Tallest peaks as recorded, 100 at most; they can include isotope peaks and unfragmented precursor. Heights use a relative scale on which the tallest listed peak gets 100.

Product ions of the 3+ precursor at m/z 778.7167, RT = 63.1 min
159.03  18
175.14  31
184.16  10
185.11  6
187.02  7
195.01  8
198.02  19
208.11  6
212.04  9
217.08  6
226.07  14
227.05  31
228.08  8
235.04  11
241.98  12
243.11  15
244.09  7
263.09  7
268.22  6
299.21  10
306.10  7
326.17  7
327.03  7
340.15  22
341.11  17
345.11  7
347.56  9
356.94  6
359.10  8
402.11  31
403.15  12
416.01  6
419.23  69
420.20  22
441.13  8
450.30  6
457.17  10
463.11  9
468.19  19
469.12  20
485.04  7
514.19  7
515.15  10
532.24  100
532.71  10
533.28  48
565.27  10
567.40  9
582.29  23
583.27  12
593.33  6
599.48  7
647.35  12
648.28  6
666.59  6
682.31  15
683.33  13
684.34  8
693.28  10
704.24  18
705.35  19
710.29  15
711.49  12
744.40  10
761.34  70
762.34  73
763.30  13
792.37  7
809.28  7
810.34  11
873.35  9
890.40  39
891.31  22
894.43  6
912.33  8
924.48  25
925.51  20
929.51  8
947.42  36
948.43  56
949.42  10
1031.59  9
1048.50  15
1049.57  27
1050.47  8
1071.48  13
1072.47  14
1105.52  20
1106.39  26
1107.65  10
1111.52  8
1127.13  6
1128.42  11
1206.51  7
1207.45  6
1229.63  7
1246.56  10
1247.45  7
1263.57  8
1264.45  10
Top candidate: KNPELQVDFGTGTGEGGDIPFR
Estimated confidence: 99%
Not ruled out: none
Calculated monoisotopic mass: 2333.1288 Da
Error: -0.2 ppm
Observed mass: 2333.128 Da
Peptide ends: one end was not made by the enzyme
Fragment assignments:
m/z 175.14: y1
m/z 226.07: b2-NH3
m/z 235.04: b4++
m/z 243.11: b2
m/z 340.15: b3
m/z 419.23: y3
m/z 420.20: y3 iso1
m/z 469.12: b4
m/z 514.19: y4-H2O
m/z 532.24: y4
m/z 565.27: b5-NH3 or b10++
m/z 582.29: b5
m/z 647.35: y5
m/z 648.28: y5 iso1
m/z 682.31: a6
m/z 693.28: b6-NH3
m/z 704.24: y6
m/z 710.29: b6
m/z 761.34: y7
m/z 792.37: b7-NH3
m/z 809.28: b7
m/z 873.35: y8-NH3
m/z 890.40: y8
m/z 891.31: y8 iso1
m/z 924.48: b8
m/z 947.42: y9
m/z 1048.50: y10
m/z 1071.48: b9
m/z 1105.52: y11
m/z 1111.52: b10-NH3
m/z 1128.42: b10
m/z 1206.51: y12
m/z 1229.63: b11
m/z 1246.56: y13-NH3
m/z 1247.45: y13-NH3 iso1
m/z 1263.57: y13

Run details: Peptides were produced with trypsin as the protease. For these spectra the fragmentation method was HCD. Low-resolution MS/MS; allow 0.5 m/z on fragment masses.